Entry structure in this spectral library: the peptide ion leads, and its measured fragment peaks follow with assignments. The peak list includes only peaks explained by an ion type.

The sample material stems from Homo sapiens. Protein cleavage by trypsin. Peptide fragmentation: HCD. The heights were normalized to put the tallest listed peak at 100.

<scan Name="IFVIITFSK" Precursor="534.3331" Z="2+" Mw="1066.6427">
<moz>120.082 129.103 130.087 147.113 185.166 187.145 197.129 199.181 213.161 215.140 219.150 221.130 227.177 233.166 234.146 235.108 247.145 249.124 261.161 310.214 326.244 328.225 360.232 381.216 427.292 482.264 595.349 708.432 807.500 954.570</moz>
<y>100 25 14 22 20 5 7 12 14 20 9 2 9 69 10 9 4 2 48 2 6 2 9 11 3 17 22 31 44 14</y>
<assignment>"imm. F" "y1-H2O" "y1-NH3" "y1" "internal VI-CO" "internal IT-CO" "internal IT-H2O" "internal II-CO" "internal VI" "internal IT" "internal FV-CO" "internal TF-CO" "internal II" "a2" "y2" "internal FS" "internal FV" "internal TF" "b2" "internal IIT-H2O" "internal VII" "internal IIT" "b3" "y3" "internal VIIT" "y4" "y5" "y6" "y7" "y8"</assignment>
</scan>
Confidence: confident, 99%

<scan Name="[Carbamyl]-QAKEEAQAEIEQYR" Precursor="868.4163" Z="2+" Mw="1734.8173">
<moz>136.075 144.076 158.092 172.072 172.108 175.119 200.103 200.139 226.082 240.134 243.109 258.146 259.092 311.170 329.179 330.128 338.182 354.177 466.240 482.236 483.224 500.245 595.284 612.262 629.289 708.367 747.366 782.881 783.382 828.392 837.407 859.909 891.421 908.445 1018.488 1019.487 1036.504 1107.542 1218.586 1236.586 1347.618 1348.616 1365.629 1493.715 1564.754 1565.745</moz>
<y>6 17 11 81 4 44 12 39 6 10 41 5 4 6 8 4 12 23 29 6 13 13 29 4 4 32 21 11 13 4 43 14 4 77 6 14 50 87 6 94 11 14 100 17 4 6</y>
<assignment>"imm. Y" "a1" "y1-NH3" "b1" "internal AQ-CO" "y1" "internal AQ" "internal AK" "b2-NH3" "internal KE-H2O" "b2" "internal KE" "internal EE" "internal AKE-H2O" "internal AKE" "internal EEA" "y2" "b3-NH3" "y3" "b4-H2O" "b4-NH3" "b4" "y4" "b5-NH3" "b5" "y5" "y12++" "y13++" "y13++ M+1" "b7" "y6" "p-NH3++" "y7-NH3" "y7" "y8-H2O" "y8-NH3" "y8" "y9" "y10-H2O" "y10" "y11-H2O" "y11-H2O M+1" "y11" "y12" "y13" "y13 M+1"</assignment>
</scan>
Confidence: confident, 99%